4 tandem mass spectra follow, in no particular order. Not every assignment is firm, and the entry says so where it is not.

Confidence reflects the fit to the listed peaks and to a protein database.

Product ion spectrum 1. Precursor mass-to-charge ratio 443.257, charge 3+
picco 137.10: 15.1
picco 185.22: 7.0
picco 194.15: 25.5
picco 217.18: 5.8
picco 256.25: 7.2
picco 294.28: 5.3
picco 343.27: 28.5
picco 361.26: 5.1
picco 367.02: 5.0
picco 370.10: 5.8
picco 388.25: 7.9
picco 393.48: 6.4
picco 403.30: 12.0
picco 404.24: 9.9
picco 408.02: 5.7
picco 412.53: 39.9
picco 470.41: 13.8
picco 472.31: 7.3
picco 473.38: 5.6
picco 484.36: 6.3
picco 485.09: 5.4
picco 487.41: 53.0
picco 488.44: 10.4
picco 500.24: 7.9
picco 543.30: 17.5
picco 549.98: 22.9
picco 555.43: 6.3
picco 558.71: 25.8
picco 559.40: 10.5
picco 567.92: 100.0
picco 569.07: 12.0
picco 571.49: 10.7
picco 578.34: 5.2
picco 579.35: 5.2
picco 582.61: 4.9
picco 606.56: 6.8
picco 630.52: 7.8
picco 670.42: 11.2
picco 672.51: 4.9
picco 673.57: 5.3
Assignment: GK(+8)PPVPNSTVSAR(+10)
Confidence: 0.99
Calculated monoisotopic mass: 1326.7375 Da
Protein: Treacle protein (Tcof1, O08784)
Order taken from the database: G1-K2, P6-N7, T9-V10
Ion assignments: y1 = 185.22 | b2 = 194.15 | y2 = 256.25 | y3 = 343.27 | b4 = 388.25 | b8++ = 393.48 | y8-H2O++ = 412.53 | b5-NH3 = 470.41 | b10-H2O++ = 484.36 | b5 = 487.41 | b5 isotope = 488.44 | y5 = 543.30 | y11++ = 567.92 | y6 = 630.52

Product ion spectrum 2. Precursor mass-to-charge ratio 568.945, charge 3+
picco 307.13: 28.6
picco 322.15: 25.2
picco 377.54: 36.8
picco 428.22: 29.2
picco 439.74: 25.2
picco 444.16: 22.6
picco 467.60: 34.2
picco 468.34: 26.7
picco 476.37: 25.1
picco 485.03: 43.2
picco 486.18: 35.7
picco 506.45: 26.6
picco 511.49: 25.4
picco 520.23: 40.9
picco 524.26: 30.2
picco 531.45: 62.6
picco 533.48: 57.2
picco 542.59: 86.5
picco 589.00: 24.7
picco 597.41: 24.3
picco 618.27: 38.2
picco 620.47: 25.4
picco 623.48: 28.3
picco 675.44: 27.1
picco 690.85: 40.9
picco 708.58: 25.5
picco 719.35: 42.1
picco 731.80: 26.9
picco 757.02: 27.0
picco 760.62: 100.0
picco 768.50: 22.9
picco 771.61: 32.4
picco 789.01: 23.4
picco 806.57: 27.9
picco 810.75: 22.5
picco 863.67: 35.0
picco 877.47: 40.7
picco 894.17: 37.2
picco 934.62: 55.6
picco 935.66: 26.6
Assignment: (cam)-KGTPASATGASTSSHC(cam)K
Confidence: 0.75
Other possibilities: K(cam)GTPASATGASTSSHC(cam)K (0.10)
The fragments leave the site open.
Protein: Treacle protein (Tcof1, O08784)
Ion assignments (top candidate): y2 = 307.13 | y3 = 444.16 | y4 = 531.45 | y12++ = 597.41 | y5 = 618.27 | y6 = 719.35 | y15++ = 731.80 | y16++ = 760.62 | b8 = 771.61 | y7 = 806.57 | y8 = 877.47 | y9 = 934.62 | y9 isotope = 935.66

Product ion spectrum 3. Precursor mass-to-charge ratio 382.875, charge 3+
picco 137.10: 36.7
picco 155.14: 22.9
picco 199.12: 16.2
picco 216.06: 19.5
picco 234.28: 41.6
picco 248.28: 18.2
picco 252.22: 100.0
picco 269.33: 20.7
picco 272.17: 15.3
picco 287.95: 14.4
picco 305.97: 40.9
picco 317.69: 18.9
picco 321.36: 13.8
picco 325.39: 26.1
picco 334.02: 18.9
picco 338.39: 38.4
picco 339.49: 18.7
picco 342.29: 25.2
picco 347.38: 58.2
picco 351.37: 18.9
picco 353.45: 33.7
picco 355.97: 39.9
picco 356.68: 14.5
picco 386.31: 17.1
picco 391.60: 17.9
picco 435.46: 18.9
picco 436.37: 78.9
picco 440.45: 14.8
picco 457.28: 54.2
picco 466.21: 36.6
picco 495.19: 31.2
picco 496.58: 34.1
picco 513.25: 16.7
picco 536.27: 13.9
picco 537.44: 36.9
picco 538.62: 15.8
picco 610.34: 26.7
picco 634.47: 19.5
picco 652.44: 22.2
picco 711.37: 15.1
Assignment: SQHAADTALPK(+8)
Confidence: 0.99
Calculated monoisotopic mass: 1145.5920 Da
Protein: Treacle protein (Tcof1, O08784)
Order taken from the database: S1-Q2, H3-A5
Ion assignments: y1-H2O = 137.10 | y1 = 155.14 | b2-NH3 = 199.12 | b2 = 216.06 | y2-H2O = 234.28 | b5++ = 248.28 | y2 = 252.22 | y5++ = 269.33 | b6++ = 305.97 | y3-H2O or b7-H2O++ = 347.38 | b7++ = 355.97 | b8++ = 391.60 | y4 = 436.37 | y9++ = 466.21 | b5 = 495.19 | b10++ = 496.58 | y5 = 537.44 | y5 isotope = 538.62 | b6 = 610.34 | y6-H2O = 634.47 | y6 = 652.44 | b7 = 711.37

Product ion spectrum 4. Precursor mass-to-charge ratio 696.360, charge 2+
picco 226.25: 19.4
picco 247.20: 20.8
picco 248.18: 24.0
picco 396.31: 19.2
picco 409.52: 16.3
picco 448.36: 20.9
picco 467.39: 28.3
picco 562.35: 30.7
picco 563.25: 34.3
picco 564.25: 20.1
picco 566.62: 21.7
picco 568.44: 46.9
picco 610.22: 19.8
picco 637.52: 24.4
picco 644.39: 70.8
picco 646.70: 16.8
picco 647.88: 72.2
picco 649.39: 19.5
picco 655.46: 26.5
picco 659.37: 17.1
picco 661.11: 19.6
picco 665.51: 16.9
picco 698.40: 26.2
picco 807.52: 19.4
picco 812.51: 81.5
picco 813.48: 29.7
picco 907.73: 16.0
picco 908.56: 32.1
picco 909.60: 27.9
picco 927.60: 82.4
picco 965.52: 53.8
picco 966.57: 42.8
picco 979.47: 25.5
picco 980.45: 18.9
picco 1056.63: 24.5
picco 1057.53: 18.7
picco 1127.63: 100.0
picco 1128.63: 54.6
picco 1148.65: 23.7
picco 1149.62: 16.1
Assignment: QK(+8)AEDDETLQAK(+8)
Confidence: 0.99
Calculated monoisotopic mass: 1390.6911 Da
Protein: Treacle protein (Tcof1, O08784)
Order taken from the database: Q1-K2, D6-E7, L9-Q10, A11-K12
Ion assignments: y2 = 226.25 | b2-H2O = 247.20 | b2-NH3 = 248.18 | b4-NH3 = 448.36 | y4 = 467.39 | b5-H2O = 562.35 | b5-NH3 = 563.25 | y5 = 568.44 | y7 = 812.51 | y7 isotope = 813.48 | y8 = 927.60 | y9 = 1056.63 | y9 isotope = 1057.53 | y10 = 1127.63 | y10 isotope = 1128.63 | b10-H2O = 1148.65

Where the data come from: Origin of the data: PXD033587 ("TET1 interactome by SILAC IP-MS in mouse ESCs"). The sample derives from Mus musculus. Experimental condition: material: embryonic stem cells; silac mix: empty vector IP (light) vs Tet1 FLAG IP (heavy). Proteolysis was carried out with trypsin. Instrument used: LTQ Orbitrap Velos. Fragmentation used: CID. MS2 resolution: low (0.5 m/z tolerance).